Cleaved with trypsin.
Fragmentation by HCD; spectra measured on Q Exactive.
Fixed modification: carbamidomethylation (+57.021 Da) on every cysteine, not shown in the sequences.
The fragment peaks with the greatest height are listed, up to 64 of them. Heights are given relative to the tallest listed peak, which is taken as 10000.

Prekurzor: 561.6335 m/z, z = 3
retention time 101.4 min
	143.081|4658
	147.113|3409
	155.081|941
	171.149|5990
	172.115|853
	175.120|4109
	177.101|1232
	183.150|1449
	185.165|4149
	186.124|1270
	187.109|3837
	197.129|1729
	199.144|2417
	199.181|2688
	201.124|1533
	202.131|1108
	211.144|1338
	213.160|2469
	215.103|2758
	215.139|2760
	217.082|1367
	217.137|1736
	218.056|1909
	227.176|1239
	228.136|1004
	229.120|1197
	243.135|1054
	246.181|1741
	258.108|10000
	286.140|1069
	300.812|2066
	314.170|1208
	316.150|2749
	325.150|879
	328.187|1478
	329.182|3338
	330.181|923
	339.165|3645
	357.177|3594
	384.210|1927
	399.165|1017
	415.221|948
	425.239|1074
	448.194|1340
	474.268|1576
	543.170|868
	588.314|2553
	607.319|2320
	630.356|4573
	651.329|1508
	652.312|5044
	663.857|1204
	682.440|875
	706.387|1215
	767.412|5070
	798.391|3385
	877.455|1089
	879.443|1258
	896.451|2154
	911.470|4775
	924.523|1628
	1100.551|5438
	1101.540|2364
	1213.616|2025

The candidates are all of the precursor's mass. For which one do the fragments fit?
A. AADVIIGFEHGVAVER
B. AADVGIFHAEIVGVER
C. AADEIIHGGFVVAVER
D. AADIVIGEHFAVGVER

A
Matching b and y ions: 13 for A, 5 for B, 4 for C and 7 for D.

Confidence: confident, 99%
Explained peaks: {"143.081": "b2+", "175.120": "y1+", "228.136": "internal GVA", "229.120": "y4-NH3++", "258.108": "b3+", "286.140": "internal ADV", "328.187": "internal DVI", "329.182": "a4+", "339.165": "b4-H2O+", "357.177": "b4+", "384.210": "y7++", "474.268": "y4+", "607.319": "y11++", "630.356": "y6+", "663.857": "y12++", "767.412": "y7+", "879.443": "y8-NH3+", "896.451": "y8+", "1100.551": "y10+", "1213.616": "y11+"}